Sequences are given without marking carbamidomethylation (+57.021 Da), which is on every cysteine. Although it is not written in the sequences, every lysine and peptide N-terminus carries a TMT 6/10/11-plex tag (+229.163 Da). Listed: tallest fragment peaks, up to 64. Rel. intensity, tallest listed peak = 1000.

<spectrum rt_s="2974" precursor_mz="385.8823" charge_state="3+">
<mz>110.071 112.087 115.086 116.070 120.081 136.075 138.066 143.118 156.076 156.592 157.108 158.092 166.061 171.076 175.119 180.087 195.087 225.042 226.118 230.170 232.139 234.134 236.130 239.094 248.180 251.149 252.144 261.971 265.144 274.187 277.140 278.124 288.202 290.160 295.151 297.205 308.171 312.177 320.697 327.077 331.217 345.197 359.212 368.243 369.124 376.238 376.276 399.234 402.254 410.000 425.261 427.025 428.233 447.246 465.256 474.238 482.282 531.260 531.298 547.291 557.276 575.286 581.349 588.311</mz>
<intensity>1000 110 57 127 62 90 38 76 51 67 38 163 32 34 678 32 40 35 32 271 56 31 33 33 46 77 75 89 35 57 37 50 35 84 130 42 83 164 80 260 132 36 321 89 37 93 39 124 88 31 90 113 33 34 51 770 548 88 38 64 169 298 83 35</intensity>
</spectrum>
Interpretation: EN(+0.98)TVGLHR (confident)
Elemental formula: C46[13C]4H83N14[15N]O16
Monoisotopic mass: 1154.6247 Da
Precursor mass error: +0.3 ppm
Explained intensity: 67%
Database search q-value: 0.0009
Protein: Mitochondrial-processing peptidase subunit alpha (PMPCA, Q10713)
Species: Homo sapiens
Precursor neutral mass: 1154.625 Da
Order not fixed by the main ion series: none
Assigned peaks:
175.119: y1
312.177: y2
156.592: y2 2+
425.261: y3
482.282: y4
581.349: y5
359.212: b1
474.238: b2
575.286: b3
157.108: y1-H2O
158.092: y1-NH3
295.151: y2-NH3
465.256: y4-NH3
557.276: b3-H2O
331.217: a1
547.291: a3
251.149: int(LH)
308.171: int(GLH)
110.071: H immonium
112.087: R-NH3 immonium
230.170: cleaved tag

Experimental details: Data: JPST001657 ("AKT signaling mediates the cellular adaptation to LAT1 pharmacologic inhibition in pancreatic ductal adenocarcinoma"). Material from Homo sapiens was analysed. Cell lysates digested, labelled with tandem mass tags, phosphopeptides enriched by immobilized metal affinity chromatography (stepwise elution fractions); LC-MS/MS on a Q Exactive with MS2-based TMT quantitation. Sample details: strain: MIA PaCa-2; material: cells. Proteins were digested with trypsin. The data come from Q Exactive.